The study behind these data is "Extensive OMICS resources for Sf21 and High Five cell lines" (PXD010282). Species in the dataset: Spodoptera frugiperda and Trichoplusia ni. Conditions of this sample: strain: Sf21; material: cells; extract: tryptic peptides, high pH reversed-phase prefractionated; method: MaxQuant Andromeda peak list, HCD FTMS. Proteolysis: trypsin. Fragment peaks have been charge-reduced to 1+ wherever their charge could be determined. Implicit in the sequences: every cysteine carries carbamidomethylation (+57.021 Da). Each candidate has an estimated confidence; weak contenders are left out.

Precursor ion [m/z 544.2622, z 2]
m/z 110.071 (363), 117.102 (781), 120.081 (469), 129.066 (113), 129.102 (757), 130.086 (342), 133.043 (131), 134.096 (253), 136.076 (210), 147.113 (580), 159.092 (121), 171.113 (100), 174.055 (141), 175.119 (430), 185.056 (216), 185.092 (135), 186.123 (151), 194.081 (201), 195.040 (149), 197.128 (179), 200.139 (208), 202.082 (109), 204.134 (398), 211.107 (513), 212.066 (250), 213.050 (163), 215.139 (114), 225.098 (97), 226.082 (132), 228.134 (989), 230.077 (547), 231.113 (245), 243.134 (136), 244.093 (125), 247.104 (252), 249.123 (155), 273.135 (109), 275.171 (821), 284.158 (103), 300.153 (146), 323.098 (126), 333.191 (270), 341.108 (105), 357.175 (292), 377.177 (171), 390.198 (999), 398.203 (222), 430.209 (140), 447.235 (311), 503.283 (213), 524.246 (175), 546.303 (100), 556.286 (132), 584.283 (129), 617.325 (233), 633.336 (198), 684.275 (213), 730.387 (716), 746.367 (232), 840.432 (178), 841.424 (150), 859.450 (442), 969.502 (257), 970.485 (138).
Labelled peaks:
y1+	147.113
y2+	333.191
y3+	447.235
y4+	546.303
y5+	633.336
y6+	730.387
b2+	230.077
y1-H2O+	129.102
y1-NH3+	130.086
y3-NH3+	430.209
y7-H2O+	840.432
y7-NH3+	841.424
b2-H2O+	212.066
b2-NH3+	213.050
b3-NH3+	341.108
a2+	202.082
internal PSV	284.158
internal PSVN	398.203
internal PSVNW	584.283
W immonium	159.092
Possible peptides:
1) DNQPSVNWK [confident]
Modified residues: none
Calculated mass: 1086.5094 Da
Precursor error: +0.4 ppm
Matched intensity: 31%
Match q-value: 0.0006